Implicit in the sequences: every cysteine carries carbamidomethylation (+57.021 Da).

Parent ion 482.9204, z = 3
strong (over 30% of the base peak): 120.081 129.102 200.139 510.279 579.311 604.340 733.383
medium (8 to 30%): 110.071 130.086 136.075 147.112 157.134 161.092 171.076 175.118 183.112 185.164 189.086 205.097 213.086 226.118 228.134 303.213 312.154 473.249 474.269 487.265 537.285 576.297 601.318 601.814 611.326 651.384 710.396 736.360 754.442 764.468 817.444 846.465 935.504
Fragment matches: 147.112 (y1); 303.213 (y2); 604.340 (y5); 733.383 (y6); 846.465 (y7); 579.311 (y10 2+); 189.086 (b2); 129.102 (y1-H2O); 130.086 (y1-NH3); 171.076 (b2-H2O); 161.092 (a2); 312.154 (internal PDV)
Peptide call: TSTPDVIESVDRK
Posterior probability: 0.99
Modified residues: none | Elemental formula: C60H103N17O24 | Bonds covered: 7 of 12 | Organism: Nasonia vitripennis | Stretches of unproven order: T1-S2, P4-V6, S9-D11

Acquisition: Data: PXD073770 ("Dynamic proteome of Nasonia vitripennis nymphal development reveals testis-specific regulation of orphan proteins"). The sample derives from Nasonia vitripennis. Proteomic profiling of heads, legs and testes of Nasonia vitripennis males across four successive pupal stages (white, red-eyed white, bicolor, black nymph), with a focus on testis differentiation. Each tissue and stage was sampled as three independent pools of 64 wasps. Proteolytic enzyme: trypsin. Acquired on Q Exactive HF.